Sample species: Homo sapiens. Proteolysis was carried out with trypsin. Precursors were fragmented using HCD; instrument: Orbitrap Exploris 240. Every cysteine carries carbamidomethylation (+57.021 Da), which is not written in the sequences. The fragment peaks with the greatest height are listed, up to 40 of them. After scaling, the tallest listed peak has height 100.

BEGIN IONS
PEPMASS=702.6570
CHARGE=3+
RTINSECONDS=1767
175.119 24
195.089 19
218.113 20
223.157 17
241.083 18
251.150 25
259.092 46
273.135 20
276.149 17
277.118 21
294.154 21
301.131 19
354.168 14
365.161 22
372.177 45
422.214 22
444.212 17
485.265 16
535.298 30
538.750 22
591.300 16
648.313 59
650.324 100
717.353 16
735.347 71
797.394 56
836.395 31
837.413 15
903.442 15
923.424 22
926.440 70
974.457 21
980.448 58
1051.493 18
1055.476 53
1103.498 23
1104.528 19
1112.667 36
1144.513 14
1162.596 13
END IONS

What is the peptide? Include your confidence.
HLGNIDFEEAGSTSGGCNLK [0.99]

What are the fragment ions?
223.157  a2
241.083  internal EE-H2O
251.150  b2
259.092  internal EE
277.118  internal FE
422.214  b4
535.298  b5
648.313  y6
650.324  b6
735.347  y7
797.394  b7
836.395  y8
923.424  y9
926.440  b8
980.448  y10
1051.493  y11
1055.476  b9

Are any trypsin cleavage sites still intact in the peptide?
No missed sites.

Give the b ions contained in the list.
b2, b4, b5, b6, b7, b8 and b9.

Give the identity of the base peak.
Ion: b6. m/z: 650.324. Corresponds to the first 6 residues (HLGNID), charge 1+.